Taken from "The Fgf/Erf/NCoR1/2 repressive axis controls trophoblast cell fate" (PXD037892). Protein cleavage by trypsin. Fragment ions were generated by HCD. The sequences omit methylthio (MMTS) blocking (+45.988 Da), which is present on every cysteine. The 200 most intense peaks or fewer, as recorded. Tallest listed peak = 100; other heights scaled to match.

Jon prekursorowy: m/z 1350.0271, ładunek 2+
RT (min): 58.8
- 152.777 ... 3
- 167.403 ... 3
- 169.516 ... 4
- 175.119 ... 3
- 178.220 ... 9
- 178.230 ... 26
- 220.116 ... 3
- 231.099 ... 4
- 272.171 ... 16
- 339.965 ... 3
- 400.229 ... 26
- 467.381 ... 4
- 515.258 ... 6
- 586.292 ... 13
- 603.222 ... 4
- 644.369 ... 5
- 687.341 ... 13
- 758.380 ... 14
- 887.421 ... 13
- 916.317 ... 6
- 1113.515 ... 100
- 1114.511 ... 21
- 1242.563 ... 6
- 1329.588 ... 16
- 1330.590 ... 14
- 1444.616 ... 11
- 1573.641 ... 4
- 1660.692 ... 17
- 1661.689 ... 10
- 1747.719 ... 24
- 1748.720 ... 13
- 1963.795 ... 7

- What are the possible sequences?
  SSSTEEDSESSEDSEPEEATADQPR
Posterior probability: 99%

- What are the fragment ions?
  y1 = 175.12, internal-TE = 231.10, y2 = 272.17, y3 = 400.23, y4 = 515.26, y5 = 586.29, b6-H2O = 603.22, y6 = 687.34, y7 = 758.38, y8 = 887.42, y10 = 1113.52, y10 13C = 1114.51, y11 = 1242.56, y12 = 1329.59, y12 13C = 1330.59, y13 = 1444.62, y15 = 1660.69, y15 13C = 1661.69, y16 = 1747.72, y16 13C = 1748.72, y18 = 1963.80